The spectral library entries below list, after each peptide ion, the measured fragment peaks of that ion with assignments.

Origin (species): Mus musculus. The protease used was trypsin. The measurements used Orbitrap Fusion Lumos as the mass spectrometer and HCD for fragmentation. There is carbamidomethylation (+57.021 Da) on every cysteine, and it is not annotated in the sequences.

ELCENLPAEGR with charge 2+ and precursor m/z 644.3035
120.081 63
129.102 129
133.043 239 imm. C(cam)
140.412 53
141.801 56
145.634 54
159.462 60
175.119 85 y1
178.257 201
178.275 112
197.128 79
199.072 86
201.124 96
210.025 151
215.140 331 a2
226.932 68
232.141 238 y2
290.081 110 int(CE)
301.129 118
343.166 79
385.156 152 b3-H2O
403.164 102 b3
404.123 166 int(CEN)
445.207 90
492.593 89
493.801 91
516.156 112
529.273 999 y5
531.222 148
642.357 162 y6
756.396 352 y7
885.447 365 y8
1045.476 223 y9
Conf.: 99%